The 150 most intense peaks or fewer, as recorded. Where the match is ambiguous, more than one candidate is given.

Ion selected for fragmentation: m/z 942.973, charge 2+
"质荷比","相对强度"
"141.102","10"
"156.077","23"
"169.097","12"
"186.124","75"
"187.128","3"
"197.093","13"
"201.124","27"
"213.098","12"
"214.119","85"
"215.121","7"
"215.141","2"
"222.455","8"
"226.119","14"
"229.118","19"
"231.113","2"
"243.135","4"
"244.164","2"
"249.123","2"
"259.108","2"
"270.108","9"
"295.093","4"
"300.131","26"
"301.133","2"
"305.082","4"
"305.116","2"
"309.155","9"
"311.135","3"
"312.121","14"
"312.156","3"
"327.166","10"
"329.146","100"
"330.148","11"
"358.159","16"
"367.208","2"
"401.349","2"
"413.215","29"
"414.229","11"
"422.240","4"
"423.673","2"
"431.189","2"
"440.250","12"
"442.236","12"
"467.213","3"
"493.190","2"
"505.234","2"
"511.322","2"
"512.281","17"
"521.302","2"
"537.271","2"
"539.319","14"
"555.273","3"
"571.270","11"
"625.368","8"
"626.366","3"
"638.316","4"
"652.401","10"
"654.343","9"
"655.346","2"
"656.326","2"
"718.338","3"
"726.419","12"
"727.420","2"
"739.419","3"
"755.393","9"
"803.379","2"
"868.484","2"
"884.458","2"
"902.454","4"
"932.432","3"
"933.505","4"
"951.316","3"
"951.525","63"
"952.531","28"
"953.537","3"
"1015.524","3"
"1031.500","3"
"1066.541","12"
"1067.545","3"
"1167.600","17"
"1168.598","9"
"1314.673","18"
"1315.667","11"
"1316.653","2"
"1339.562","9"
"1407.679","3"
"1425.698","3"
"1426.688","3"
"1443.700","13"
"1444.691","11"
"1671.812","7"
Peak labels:
m/z 329.146: b3
m/z 214.119: b2
m/z 186.124: a2
m/z 951.525: y9
m/z 413.215: y4
m/z 952.531: y9 13C
m/z 201.124: int(IS)
m/z 300.131: y3
m/z 156.077: y1
m/z 229.118: int(DI)
m/z 1314.673: y12
m/z 512.281: y5
m/z 1167.600: y11
m/z 358.159: int(DIE)
m/z 539.319: int(PQTLV)
m/z 226.119: int(PQ)
m/z 312.121: b3-NH3
m/z 1443.700: y13
m/z 197.093: b2-NH3
m/z 442.236: b4
m/z 726.419: y7
m/z 213.098: y2
m/z 1066.541: y10
m/z 440.250: int(PQTL)
m/z 1444.691: y13 13C
m/z 571.270: b5
m/z 1315.667: y12 13C
m/z 330.148: b3 13C
m/z 652.401: int(PQTLVI)
m/z 327.166: int(PQT)
m/z 309.155: int(PQT-H2O)
m/z 1168.598: y11 13C
m/z 625.368: y6
m/z 215.121: b2 13C
m/z 1671.812: y15
m/z 933.505: y9-H2O
m/z 243.135: int(IE)
m/z 187.128: a2 13C
m/z 1067.545: y10 13C
m/z 1425.698: y13-H2O
m/z 953.537: y9 13C2
m/z 718.338: b6
m/z 626.366: y6 13C
m/z 311.135: b3-H2O
m/z 727.420: y7 13C
m/z 301.133: y3 13C
m/z 231.113: int(FT-H2O)
m/z 249.123: int(FT)
m/z 215.141: int(TL)
m/z 493.190: int(EFTD)
Top candidate: NVDIEFTDPQTLVISGH, probability 0.99
Elemental formula: C83H129N21O29
Monoisotopic mass: 1883.9265 Da
Matched intensity: 84%
Cleavages seen: 14 of 16
Protein match: SHSP domain-containing protein (SMACR_09240, A0A8S8ZPG0)
Species: Sordaria macrospora
Residues the ladder does not order: N1-V2, P9-Q10

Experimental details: Sample from Sordaria macrospora. Experimental condition: genotype: wild type; medium: SWG medium. Proteins were subjected to digestion with trypsin. The instrument in this experiment was Q Exactive HF; ions were fragmented by HCD.